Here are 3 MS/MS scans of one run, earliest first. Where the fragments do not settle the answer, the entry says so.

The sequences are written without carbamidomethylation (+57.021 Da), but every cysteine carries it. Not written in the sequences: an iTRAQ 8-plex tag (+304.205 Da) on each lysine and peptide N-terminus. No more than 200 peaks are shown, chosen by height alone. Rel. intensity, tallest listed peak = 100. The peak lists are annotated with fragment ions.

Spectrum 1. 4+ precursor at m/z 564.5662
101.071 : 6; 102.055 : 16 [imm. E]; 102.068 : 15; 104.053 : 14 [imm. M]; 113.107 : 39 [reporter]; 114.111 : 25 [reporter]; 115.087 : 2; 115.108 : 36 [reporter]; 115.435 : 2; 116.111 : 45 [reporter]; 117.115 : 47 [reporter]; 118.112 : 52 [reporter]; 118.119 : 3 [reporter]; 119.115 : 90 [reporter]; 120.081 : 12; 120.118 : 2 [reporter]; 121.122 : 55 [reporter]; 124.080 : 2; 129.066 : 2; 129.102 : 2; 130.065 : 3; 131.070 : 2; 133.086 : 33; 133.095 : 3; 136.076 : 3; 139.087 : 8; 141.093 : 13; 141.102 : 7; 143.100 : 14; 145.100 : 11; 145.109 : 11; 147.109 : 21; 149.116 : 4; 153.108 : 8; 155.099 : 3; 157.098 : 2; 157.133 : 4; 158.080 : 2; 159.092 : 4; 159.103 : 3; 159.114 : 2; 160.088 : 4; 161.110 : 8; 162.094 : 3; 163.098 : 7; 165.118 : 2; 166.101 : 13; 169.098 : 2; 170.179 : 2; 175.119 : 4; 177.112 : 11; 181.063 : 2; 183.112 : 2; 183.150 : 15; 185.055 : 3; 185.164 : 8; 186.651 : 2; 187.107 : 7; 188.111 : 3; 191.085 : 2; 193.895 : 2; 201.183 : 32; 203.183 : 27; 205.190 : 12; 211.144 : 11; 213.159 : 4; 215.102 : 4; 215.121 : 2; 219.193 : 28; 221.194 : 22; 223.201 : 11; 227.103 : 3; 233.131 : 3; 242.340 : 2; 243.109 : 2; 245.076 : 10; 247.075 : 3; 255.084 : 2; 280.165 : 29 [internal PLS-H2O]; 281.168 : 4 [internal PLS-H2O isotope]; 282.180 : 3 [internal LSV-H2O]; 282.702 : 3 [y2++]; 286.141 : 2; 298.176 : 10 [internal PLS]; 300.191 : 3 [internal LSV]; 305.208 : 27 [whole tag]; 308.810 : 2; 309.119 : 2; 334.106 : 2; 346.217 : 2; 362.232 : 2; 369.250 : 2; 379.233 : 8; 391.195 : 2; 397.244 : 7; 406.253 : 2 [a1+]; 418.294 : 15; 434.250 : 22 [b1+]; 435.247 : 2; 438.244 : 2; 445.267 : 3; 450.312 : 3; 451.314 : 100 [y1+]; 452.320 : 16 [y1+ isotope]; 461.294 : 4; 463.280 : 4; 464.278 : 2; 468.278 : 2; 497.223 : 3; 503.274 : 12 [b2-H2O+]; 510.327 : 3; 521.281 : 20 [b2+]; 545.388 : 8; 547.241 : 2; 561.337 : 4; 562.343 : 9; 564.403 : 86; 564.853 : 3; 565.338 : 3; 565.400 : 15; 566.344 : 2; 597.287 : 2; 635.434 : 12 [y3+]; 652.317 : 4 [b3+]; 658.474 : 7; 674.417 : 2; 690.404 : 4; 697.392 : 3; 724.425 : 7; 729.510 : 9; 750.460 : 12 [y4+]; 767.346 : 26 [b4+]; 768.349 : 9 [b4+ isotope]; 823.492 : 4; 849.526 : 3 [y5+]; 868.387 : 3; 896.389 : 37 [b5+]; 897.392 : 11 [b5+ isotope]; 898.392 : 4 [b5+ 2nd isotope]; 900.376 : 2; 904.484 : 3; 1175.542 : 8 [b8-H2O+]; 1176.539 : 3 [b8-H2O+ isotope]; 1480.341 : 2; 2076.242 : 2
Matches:
  ESMDEPLSVIVDAIK selected as M+1 (0.99)
Mods: only the fixed ones
Elemental formula: C85[13C]14H168N22[15N]2O32S
Bonds covered: 10 of 14

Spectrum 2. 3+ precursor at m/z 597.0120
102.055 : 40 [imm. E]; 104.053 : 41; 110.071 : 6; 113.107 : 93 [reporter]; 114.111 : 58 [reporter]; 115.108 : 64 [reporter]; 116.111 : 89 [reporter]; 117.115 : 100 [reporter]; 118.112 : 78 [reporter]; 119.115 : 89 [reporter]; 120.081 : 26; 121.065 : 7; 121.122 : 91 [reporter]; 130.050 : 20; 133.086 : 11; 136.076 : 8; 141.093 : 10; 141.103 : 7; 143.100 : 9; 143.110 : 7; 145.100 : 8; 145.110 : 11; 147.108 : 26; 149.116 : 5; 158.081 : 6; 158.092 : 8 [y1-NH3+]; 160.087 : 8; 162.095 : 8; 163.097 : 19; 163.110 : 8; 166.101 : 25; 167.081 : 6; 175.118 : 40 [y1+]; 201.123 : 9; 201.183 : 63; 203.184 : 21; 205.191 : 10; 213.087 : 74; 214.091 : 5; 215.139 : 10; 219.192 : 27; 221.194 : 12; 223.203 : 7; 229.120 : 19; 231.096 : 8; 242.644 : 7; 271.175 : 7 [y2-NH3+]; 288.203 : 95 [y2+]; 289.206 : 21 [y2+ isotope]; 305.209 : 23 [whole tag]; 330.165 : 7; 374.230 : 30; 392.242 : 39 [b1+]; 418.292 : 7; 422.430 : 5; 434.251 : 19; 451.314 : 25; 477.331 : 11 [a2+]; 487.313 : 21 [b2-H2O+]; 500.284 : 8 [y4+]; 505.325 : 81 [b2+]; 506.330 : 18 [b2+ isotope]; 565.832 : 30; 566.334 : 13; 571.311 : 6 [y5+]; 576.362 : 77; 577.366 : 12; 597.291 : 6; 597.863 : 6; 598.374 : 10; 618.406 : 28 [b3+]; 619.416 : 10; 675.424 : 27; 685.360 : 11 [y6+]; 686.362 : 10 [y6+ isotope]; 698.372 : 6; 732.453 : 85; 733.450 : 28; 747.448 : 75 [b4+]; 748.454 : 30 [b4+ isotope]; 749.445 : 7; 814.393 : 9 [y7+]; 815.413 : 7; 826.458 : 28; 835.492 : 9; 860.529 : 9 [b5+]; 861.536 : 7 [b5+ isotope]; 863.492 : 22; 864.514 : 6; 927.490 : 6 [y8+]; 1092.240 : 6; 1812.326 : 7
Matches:
  SLLELLENAPDLR selected as M+2 (0.99)
Mods: only the fixed ones
Elemental formula: C72[13C]7H135N20[15N]O25
Bonds covered: 11 of 12

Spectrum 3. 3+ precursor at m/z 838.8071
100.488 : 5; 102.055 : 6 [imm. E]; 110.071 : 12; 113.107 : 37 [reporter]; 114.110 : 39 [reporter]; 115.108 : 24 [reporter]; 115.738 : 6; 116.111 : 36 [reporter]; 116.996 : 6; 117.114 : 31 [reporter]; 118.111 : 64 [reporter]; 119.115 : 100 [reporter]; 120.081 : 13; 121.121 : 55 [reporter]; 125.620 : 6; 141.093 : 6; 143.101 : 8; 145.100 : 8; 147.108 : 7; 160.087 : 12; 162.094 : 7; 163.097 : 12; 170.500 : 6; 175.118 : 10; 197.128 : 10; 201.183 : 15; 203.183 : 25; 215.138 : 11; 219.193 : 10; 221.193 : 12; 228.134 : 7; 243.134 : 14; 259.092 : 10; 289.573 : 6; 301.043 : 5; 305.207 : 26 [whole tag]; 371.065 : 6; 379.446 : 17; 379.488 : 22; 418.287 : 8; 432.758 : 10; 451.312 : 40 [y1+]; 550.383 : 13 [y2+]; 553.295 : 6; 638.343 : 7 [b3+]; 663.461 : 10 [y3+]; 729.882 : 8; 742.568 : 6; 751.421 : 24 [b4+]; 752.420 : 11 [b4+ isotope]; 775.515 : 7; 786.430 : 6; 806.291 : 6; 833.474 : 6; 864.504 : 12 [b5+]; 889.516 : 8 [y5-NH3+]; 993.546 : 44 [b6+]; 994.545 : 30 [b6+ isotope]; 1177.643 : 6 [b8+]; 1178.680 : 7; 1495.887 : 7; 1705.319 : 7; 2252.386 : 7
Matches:
  GFELLEIALNSDNELVK selected as M+2 (0.65)
  GFELLEIALN[Deamidated]SDNELVK selected as M+1 (0.20)

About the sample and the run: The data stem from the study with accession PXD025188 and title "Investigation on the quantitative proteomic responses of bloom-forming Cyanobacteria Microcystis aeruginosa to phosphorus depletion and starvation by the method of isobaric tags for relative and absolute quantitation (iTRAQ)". The sample under study is from Microcystis aeruginosa. The study asks how phosphorus limitation changes the proteome of the bloom-forming cyanobacterium Microcystis aeruginosa FACHB-905 and its microcystin production. Cultures were grown for 7 days at 5.4, 0.054 or 0 mg/L phosphorus, and biological replicates were combined in one 8-plex iTRAQ experiment. The runs are the 15 SCX fractions of that single labelled mixture. Cells ground in liquid nitrogen, TCA/acetone precipitation, SDT lysis, FASP trypsin digestion, 8-plex iTRAQ labelling, pooled, SCX fractionation into 15 fractions, C18 nanoLC-MS/MS (60 min) on Q Exactive, positive mode, top-10 HCD. Sample conditions: strain: FACHB-905; material: cells; medium: BG-11 with varied phosphorus; time: 7 days; mixed conditions: phosphorus 5.4 mg/L (2 replicates), 0.054 mg/L (3 replicates), 0 mg/L (3 replicates); fraction: SCX fraction 9. For digestion, trypsin was used. Fragmentation was carried out by HCD, with Q Exactive HF as the instrument.